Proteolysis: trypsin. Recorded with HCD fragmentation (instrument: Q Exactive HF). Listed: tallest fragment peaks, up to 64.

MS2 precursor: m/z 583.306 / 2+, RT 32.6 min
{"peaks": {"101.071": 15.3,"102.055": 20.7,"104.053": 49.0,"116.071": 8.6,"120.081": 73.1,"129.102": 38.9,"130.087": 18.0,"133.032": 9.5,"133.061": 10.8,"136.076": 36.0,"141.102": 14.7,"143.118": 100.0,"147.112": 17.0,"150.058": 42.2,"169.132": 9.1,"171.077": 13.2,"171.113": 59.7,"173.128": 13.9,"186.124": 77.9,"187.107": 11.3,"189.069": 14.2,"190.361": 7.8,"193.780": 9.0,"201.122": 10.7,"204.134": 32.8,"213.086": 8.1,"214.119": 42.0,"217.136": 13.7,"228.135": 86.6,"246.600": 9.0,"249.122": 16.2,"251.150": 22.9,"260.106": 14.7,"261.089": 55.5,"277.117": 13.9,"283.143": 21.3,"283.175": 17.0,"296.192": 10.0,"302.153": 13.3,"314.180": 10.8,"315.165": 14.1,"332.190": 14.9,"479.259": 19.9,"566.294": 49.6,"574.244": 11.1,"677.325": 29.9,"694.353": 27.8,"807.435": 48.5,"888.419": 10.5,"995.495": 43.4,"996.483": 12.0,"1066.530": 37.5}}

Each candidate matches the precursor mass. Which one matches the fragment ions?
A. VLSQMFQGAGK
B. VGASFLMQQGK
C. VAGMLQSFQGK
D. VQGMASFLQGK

The answer is C, VAGMLQSFQGK. b and y ions with a match: 4 for A, 6 for B, 11 for C and 5 for D.

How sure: 0.99
Peak assignments: 143.118 (a(2)), 228.135 (b(3)), 186.124 (y(2)-H2O), 120.081 (imm(F)), 171.113 (b(2)), 566.294 (y(5)), 104.053 (imm(M)), 807.435 (y(7)), 995.495 (y(9)), 129.102 (y(1)-H2O), 1066.530 (y(10)), 204.134 (y(2)), 677.325 (y(6)-NH3), 694.353 (y(6)), 479.259 (y(4)), 130.087 (y(1)-NH3), 147.112 (y(1)), 101.071 (imm(Q)), 332.190 (y(3)), 260.106 (int. AGM), 189.069 (int. GM), 315.165 (y(3)-NH3), 302.153 (int. GML), 187.107 (y(2)-NH3), 314.180 (y(3)-H2O)